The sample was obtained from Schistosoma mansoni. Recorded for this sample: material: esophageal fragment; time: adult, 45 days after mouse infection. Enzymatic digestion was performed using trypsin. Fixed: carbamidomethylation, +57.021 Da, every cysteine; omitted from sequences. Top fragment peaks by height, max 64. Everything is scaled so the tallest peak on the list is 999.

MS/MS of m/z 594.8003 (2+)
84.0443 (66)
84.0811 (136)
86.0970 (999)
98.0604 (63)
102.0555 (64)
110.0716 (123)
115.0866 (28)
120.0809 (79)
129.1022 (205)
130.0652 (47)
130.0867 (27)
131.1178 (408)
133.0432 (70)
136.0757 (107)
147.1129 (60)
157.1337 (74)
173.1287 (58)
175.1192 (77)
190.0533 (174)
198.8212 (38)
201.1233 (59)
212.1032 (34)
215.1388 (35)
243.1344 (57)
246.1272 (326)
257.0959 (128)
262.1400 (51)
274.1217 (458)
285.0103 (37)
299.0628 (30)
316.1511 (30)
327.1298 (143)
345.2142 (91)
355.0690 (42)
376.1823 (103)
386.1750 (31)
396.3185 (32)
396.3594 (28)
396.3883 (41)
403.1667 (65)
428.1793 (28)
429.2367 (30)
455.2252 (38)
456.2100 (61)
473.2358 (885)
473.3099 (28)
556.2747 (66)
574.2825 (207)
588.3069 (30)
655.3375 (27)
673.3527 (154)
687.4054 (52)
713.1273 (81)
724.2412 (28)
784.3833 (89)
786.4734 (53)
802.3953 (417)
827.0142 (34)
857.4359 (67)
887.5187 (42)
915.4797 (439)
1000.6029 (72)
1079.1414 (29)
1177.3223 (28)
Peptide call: LCIEVTPNDK
How sure: secure, 99%
Other contenders: none found
Mods: only the fixed ones
Elemental formula: C50H85N13O18S
Error: +0.4 ppm
Share of listed intensity explained: 70%
Bonds covered: 8 of 9
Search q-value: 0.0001
Residues whose order the peaks leave open: L1-C2
Assigned peaks:
  147.1129 y1
  262.1400 y2
  376.1823 y3
  473.2358 y4
  574.2825 y5
  673.3527 y6
  802.3953 y7
  915.4797 y8
  274.1217 b2
  129.1022 y1-H2O
  130.0867 y1-NH3
  455.2252 y4-H2O
  456.2100 y4-NH3
  556.2747 y5-H2O
  655.3375 y6-H2O
  784.3833 y7-H2O
  246.1272 a2
  173.1287 int. VT-CO
  201.1233 int. VT
  212.1032 int. PN
  215.1388 int. IE-CO
  243.1344 int. IE
  327.1298 int. PND
  403.1667 int. CIE
  428.1793 int. TPND
  84.0443 Imm-E-H2O
  84.0811 Imm-K-NH3
  86.0970 Imm-L/I
  102.0555 Imm-E
  133.0432 Imm-C(cam)